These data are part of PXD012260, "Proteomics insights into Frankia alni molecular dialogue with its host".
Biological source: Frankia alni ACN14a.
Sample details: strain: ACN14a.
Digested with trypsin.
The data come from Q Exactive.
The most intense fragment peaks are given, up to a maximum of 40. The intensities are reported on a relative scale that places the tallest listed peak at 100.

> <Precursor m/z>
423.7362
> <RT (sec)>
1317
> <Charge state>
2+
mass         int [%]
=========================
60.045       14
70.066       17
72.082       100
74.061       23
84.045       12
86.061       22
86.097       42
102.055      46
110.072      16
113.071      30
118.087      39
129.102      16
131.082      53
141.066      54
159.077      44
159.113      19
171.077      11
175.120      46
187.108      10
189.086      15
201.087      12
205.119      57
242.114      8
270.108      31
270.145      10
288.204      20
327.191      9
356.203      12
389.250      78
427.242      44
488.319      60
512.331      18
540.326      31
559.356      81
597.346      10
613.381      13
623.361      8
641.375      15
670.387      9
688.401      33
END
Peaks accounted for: 175.12 y1 +R; 288.20 y2 +L; 389.25 y3 +T; 488.32 y4 +V; 559.36 y5 +A; 688.40 y6 +E; 159.08 b2 +GT; 670.39 y6-H2O; 141.07 b2-H2O; 270.11 b3-H2O; 131.08 a2; 201.09 int. EA; 72.08 Imm-V; 74.06 Imm-T; 84.05 Imm-E-H2O; 86.10 Imm-L/I; 102.06 Imm-E
Likeliest peptide: GTEAVTLR
Confidence: secure
Chemical formula: C35H63N11O13
Theoretical neutral mass: 845.4607 Da
Precursor error: -3.3 ppm
Share of listed intensity explained: 63%
Cleavages seen: 6 of 7
Neutral mass: 845.458 Da
Residues the ladder does not order: G1-T2